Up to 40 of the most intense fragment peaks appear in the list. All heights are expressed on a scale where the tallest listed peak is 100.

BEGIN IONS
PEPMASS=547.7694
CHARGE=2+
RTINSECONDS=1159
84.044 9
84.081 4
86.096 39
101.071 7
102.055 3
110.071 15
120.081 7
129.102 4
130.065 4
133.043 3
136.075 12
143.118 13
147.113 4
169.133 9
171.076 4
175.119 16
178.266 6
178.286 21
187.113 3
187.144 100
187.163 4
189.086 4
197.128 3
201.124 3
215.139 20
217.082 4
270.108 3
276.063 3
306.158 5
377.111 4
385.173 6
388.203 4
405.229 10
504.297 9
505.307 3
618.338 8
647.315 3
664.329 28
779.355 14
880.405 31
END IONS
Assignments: 175.119 is y1, 306.158 is y2, 405.229 is y3, 504.297 is y4, 664.329 is y5, 779.355 is y6, 880.405 is y7, 215.139 is b2, 388.203 is y3-NH3, 197.128 is b2-H2O, 187.144 is a2, 189.086 is int. TD-CO, 217.082 is int. TD, 276.063 is int. DC(cam), 377.111 is int. TDC(cam), 86.096 is immonium L/I, 133.043 is immonium C(cam)
Assignment: TLTDC(cam)VVMR, probability 0.99
Modified residues: carbamidomethylation on C5 | Monoisotopic mass: 1093.5260 Da | Mass error: -1.6 ppm | Share of listed intensity explained: 66% | Cleavages seen: 7 of 8 | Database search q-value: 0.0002 | Observed mass: 1093.524 Da

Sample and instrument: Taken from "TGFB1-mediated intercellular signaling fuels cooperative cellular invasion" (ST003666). Derived from Homo sapiens. The sample: material: conditioned medium; strain: follower subpopulation. The enzyme used for digestion was trypsin. How were the spectra acquired? On Thermo Orbitrap Fusion Lumos Tribrid, using HCD.